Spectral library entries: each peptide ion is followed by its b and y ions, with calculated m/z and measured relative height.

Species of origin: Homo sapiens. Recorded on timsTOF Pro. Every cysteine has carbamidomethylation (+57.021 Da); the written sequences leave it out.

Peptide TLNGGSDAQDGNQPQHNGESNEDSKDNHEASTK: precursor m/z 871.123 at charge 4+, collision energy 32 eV
203.618	68	y4²⁺
329.182	473	b3
386.203	203	b4
443.225	481	b5
530.257	233	b6
616.281	608	y11²⁺
786.374	413	y7
867.875	999	b17²⁺
999.923	706	y18²⁺
1112.479	639	y20²⁺

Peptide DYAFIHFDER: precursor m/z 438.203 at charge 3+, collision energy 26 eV
304.162	720	y2
352.162	666	y5²⁺
419.188	775	y3
482.238	906	y7²⁺
517.756	751	y8²⁺
566.257	999	y4
703.316	999	y5
816.400	341	y6

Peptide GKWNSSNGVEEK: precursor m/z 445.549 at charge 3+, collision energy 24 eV
276.155	330	y2
287.143	500	b5²⁺
372.203	156	b3
405.198	999	y3
416.191	401	b8²⁺
425.201	334	y8²⁺
486.246	232	b4
504.266	281	y4
561.288	660	y5
573.278	210	b5
639.310	343	y11²⁺
660.310	129	b6
675.331	656	y6
762.363	196	y7
774.353	205	b7
831.374	40	b8
849.395	174	y8

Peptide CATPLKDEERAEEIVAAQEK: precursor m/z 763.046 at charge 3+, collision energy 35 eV
276.155	313	y2
333.123	999	b3
404.214	247	y3
458.216	431	b8²⁺
475.251	262	y4
543.260	170	b5
546.288	280	y5
645.357	273	y6
671.354	70	b6
686.857	33	y12²⁺
700.827	553	b12²⁺
751.378	535	y13²⁺
758.441	107	y7
765.349	284	b13²⁺
786.381	203	b7
808.892	155	y14²⁺
821.891	177	b14²⁺
871.425	262	b15²⁺
872.939	350	y15²⁺
887.483	85	y8
906.943	265	b16²⁺
915.424	170	b8
929.481	236	y16²⁺
942.462	262	b17²⁺
978.008	402	y17²⁺
1006.491	159	b18²⁺
1028.531	247	y18²⁺
1071.013	192	b19²⁺
1087.563	140	y10
1271.605	77	b11

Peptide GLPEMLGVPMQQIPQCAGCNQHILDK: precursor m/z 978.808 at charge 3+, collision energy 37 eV
268.166	533	b3
488.308	599	y4
528.249	980	b5
641.333	552	b6
658.298	209	y11²⁺
698.354	371	b7
770.853	999	y13²⁺
797.423	619	b8
1069.501	580	y18²⁺
1119.035	400	y19²⁺
1147.546	657	y20²⁺
1155.557	638	y10
1204.088	466	y21²⁺
1281.633	485	b12
1315.588	266	y11
1540.699	86	y13

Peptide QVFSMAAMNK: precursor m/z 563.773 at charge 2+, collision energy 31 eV
261.156	392	y2
375.203	392	b3
392.196	600	y3
463.233	671	y4
534.270	681	y5
593.275	383	b5
664.312	159	b6
665.311	402	y6
735.349	110	b7
752.343	944	y7
899.411	999	y8
998.480	204	y9

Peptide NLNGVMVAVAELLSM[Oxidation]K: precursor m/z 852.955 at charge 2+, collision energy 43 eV
342.177	619	b3
381.180	751	y3
399.199	999	b4
494.264	644	y4
498.267	545	b5
607.348	685	y5
629.308	462	b6
728.376	405	b7
807.428	281	y7
898.482	99	b9
906.496	553	y8
977.534	818	y9
1207.642	487	y11

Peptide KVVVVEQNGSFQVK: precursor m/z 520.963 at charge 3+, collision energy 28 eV
246.181	659	y2
261.158	651	y4²⁺
327.239	999	b3
374.240	280	y3
426.307	711	b4
521.308	265	y4
525.376	999	b5
608.340	469	y5
654.419	689	b6
665.362	507	y6
779.405	386	y7
953.541	220	b9